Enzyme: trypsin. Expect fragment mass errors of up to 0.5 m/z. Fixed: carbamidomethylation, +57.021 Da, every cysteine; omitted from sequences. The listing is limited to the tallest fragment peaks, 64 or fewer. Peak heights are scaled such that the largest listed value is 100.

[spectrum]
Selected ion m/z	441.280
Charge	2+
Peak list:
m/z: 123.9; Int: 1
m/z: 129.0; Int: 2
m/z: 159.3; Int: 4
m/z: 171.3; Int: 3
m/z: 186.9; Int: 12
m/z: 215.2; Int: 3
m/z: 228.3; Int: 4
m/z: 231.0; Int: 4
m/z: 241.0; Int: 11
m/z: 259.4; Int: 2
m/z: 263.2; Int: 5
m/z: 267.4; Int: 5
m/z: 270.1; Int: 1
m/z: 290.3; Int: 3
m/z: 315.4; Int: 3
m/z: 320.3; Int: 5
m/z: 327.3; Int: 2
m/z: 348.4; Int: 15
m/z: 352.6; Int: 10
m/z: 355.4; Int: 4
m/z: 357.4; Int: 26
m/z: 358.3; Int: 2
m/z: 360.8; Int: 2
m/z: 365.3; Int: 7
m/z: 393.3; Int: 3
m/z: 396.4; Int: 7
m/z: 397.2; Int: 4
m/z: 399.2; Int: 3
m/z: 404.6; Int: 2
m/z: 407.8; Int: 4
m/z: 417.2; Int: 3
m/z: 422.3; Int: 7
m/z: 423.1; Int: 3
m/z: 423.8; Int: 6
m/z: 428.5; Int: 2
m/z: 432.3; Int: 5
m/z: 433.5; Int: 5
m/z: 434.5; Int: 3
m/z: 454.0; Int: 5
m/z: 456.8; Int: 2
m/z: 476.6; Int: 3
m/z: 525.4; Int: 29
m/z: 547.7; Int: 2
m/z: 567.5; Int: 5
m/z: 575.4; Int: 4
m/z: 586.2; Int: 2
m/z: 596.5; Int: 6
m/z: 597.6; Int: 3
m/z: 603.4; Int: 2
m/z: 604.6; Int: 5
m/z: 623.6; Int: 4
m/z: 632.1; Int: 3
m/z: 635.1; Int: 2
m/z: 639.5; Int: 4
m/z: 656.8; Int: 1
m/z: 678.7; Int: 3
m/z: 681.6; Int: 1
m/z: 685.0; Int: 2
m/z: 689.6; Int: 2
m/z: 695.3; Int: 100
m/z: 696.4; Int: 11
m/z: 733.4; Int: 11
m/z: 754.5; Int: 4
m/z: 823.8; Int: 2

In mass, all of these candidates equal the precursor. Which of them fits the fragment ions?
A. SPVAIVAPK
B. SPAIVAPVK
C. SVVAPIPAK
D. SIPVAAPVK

The peptide is SVVAPIPAK (C). Series b and y, matched ions: 3 for A, 0 for B, 11 for C and 2 for D.

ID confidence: fairly confident, 95%
Matched peaks: 159.3 = a2, 186.9 = b2, 315.4 = y3, 348.4 = y7 2+, 357.4 = b4, 358.3 = b4 13C, 525.4 = y5, 567.5 = b6, 596.5 = y6, 695.3 = y7, 696.4 = y7 13C